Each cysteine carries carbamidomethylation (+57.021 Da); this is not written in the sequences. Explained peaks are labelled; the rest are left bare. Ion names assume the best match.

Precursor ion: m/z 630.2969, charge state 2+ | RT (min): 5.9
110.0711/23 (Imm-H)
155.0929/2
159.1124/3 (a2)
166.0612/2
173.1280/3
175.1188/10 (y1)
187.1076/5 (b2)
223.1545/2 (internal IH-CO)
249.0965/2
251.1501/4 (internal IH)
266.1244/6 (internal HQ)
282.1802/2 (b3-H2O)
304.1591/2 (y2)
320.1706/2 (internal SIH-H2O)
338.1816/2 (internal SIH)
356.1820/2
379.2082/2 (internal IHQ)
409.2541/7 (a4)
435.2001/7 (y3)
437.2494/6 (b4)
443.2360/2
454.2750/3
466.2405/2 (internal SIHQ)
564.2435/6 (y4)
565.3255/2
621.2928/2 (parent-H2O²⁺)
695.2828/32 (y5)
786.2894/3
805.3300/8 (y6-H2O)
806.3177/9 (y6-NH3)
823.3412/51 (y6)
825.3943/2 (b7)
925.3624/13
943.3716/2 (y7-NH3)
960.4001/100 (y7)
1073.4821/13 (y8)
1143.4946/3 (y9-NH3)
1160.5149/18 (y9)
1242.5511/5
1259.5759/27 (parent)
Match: VSIHQMEMER
Conf.: confident
Close rivals: -
Modified residues: none
Theoretical neutral mass: 1258.5798 Da
Matched intensity: 90%
Bond coverage: 9 of 9
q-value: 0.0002
Order taken from the database: none

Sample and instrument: Recorded for this sample: material: cells. The digesting enzyme was trypsin. Recorded on Orbitrap Fusion Lumos.